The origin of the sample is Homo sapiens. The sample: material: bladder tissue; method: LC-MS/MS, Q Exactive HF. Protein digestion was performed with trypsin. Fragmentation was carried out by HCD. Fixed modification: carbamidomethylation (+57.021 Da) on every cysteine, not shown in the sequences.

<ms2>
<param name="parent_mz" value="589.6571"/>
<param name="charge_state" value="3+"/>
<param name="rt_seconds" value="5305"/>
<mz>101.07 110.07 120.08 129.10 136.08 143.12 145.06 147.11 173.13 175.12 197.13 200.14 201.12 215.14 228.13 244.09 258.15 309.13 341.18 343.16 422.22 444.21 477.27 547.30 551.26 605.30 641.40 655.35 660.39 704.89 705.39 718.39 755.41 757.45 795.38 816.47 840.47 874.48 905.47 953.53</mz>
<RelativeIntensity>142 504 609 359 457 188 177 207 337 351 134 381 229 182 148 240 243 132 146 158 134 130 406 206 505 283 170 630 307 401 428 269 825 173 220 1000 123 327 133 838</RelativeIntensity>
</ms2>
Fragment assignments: 101.07 (Q immonium), 110.07 (H immonium), 145.06 (b2), 173.13 (internal-TV-CO), 175.12 (y1), 197.13 (internal-LT-H2O), 201.12 (internal-TV), 215.14 (internal-LT), 244.09 (internal-DQ), 258.15 (b3), 341.18 (b4-H2O), 343.16 (internal-VDQ), 444.21 (internal-TVDQ), 477.27 (y8^2), 547.30 (y4), 655.35 (y11^2), 660.39 (y5), 704.89 (y12^2), 705.39 (y12^2 isotope), 755.41 (y13^2), 816.47 (y7), 840.47 (y15^2), 953.53 (y8)
Plausible peptides:
1) SGLTVDQLHGVLSVWR (confidence 0.99)
PTMs: none
Chemical formula: C79H127N23O23
Calculated mass: 1765.9475 Da
Intensity explained: 63%
Bond coverage: 10 of 15
Taxon: Homo sapiens
Precursor neutral mass: 1765.949 Da
Order not fixed by the main ion series: D6-L8, G10-V11, S13-W15